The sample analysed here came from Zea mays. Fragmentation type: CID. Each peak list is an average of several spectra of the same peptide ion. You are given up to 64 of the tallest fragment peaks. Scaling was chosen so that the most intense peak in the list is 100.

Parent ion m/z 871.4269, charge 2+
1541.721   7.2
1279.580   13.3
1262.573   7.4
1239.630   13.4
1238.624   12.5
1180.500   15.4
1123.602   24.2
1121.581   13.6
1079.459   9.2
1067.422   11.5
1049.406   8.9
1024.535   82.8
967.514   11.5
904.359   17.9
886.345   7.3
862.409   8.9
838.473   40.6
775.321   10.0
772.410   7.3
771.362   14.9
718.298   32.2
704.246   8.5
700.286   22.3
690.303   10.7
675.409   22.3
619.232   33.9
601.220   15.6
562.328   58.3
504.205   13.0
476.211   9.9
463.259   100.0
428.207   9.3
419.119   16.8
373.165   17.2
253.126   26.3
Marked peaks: 253.126 (y2), 463.259 (y4), 562.328 (y5), 675.409 (y6), 838.473 (y7), 967.514 (y8), 1024.535 (y9), 1123.602 (y10), 1238.624 (y11), 1541.721 (y14), 771.362 (y14++), 373.165 (b4), 504.205 (b5), 619.232 (b6), 718.298 (b7), 775.321 (b8), 904.359 (b9), 1067.422 (b10), 1180.500 (b11), 1279.580 (b12), 601.220 (b6-H2O), 700.286 (b7-H2O), 886.345 (b9-H2O), 1049.406 (b10-H2O), 476.211 (a5), 690.303 (a7), 862.409 (parent-H2O++), 419.119 (int GDMD), 1239.630 (y11 M+1)
ID: SIGDMDVGEYIVPIPH (99%)
Modified residues: none; Chemical formula: C78H120N18O25S; Explained intensity: 92%; Bond coverage: 11 of 15